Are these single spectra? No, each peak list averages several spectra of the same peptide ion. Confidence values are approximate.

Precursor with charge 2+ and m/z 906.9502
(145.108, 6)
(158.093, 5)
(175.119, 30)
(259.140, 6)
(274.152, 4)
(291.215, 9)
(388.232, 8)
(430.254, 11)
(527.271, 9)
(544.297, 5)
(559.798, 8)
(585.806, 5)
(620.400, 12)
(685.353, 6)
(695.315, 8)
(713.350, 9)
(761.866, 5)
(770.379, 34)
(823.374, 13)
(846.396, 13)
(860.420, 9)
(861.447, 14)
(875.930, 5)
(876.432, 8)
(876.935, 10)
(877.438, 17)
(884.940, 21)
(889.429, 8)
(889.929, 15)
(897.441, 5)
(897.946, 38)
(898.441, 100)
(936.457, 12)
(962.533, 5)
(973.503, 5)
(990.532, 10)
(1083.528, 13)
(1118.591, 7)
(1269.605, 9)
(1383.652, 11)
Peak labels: y1 (175.12) | y6 (695.32) | y7 (823.37) | y8 (936.46) | y9 (1083.53) | y10 (1269.61) | y11 (1383.65) | y12^2 (770.38) | b1 (274.15) | b2 (430.25) | b3 (544.30) | b5 (877.44) | b6 (990.53) | b7 (1118.59) | b7^2 (559.80) | y1-17 (158.09) | y2-17 (259.14) | y12-17^2 (761.87) | b3-17 (527.27) | b4-17 (713.35) | b5-17 (860.42) | b6-17 (973.50) | a6 (962.53) | prec-18^2 (897.95) | prec-17^2 (898.44) | whole tag (145.11)
Peptide call: [iTRAQ4plex]-ERNWFIQSTC[Carbamidomethyl]ATR
Certainty: firm
Modified residues: an iTRAQ 4-plex tag on the N-terminus and carbamidomethylation on C10; Theoretical neutral mass: 1811.8859 Da; Explained intensity: 74%; Protein match: ADP-ribosylation factor 1 (ARF1, Q7KQL3); Protein positions: 150-162; Organism: Plasmodium falciparum; Residues the ladder does not order: S8-T12

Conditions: The sample was taken from Plasmodium falciparum. The method of fragmentation was HCD.